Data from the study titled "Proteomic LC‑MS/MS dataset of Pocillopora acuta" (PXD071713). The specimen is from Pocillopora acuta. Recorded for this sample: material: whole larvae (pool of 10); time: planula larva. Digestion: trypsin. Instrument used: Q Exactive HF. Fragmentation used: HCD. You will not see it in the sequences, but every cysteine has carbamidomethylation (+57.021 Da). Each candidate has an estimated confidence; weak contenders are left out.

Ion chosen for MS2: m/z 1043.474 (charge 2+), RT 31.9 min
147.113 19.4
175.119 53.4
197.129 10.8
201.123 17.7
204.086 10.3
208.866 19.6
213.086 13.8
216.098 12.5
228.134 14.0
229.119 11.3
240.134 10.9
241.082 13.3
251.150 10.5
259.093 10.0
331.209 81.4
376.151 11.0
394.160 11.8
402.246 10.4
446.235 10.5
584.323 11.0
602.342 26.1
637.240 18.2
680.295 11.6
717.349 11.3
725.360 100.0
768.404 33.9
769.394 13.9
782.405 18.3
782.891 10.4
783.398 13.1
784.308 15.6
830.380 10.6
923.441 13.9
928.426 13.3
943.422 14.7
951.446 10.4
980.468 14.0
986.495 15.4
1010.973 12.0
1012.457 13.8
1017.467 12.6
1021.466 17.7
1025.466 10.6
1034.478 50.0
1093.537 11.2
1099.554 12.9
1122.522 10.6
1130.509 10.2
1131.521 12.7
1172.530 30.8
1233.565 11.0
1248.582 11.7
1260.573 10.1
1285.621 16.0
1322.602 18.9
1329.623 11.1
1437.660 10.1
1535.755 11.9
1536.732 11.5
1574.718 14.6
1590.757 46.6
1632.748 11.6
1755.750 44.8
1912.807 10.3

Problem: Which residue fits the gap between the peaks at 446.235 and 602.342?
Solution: Difference 156.107, in line with arginine (R) (residue mass 156.101).

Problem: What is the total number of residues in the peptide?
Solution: The peptide is 17 residues long.

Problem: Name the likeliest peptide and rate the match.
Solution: [Acetyl]-TSYQDFITQNEDRDGVR
How sure: 99%
Competing matches: n/a

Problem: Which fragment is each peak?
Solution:
175.119 → y1
331.209 → y3
446.235 → y4
602.342 → y5
725.360 → y12++
928.426 → y15++
394.160 → b3
637.240 → b5
784.308 → b6
1755.750 → b14
584.323 → y5-H2O
943.422 → y8-NH3
1172.530 → y10-NH3
1285.621 → y11-NH3
213.086 → b2-H2O
376.151 → b3-H2O
1034.478 → precursor-H2O++

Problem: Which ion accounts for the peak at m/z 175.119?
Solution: The ion y1 gives the peak at m/z 175.119; it corresponds to the last residue (R), charge 1+.

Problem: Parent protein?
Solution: Protein transport protein SEC23 (pdam_00015189, A0A3M6U474, Pocillopora damicornis), residues 73 to 89; number of other genes with the same peptide: 1.

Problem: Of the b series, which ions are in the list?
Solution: b3, b5, b6 and b14.